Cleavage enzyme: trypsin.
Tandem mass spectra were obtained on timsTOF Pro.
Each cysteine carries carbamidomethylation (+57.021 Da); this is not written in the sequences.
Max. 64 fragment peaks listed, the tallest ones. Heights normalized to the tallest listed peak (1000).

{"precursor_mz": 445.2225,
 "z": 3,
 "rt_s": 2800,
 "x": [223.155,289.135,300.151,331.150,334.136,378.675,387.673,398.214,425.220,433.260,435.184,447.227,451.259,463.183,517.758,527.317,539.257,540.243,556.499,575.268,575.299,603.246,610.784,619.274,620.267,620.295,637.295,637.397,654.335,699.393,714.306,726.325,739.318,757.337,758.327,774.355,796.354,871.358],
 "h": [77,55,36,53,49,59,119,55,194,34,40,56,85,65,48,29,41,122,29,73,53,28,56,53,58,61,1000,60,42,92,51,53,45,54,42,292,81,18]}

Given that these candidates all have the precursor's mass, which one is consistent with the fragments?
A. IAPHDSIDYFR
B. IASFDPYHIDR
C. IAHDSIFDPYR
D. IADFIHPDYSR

Option: D; peptide: IADFIHPDYSR. Matched b and y fragment ions: 2 for A, 2 for B, 2 for C and 10 for D.

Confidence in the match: confident
Ion assignments: {"b3": 300.151, "y6-H2O++": 378.675, "y6++": 387.673, "y3": 425.220, "b4": 447.227, "PDYS internal": 463.183, "y8++": 517.758, "y4": 540.243, "y9++": 575.268, "y10++": 610.784, "y5-H2O": 619.274, "y5-NH3": 620.267, "y5": 637.295, "y6-NH3": 757.337, "y6": 774.355}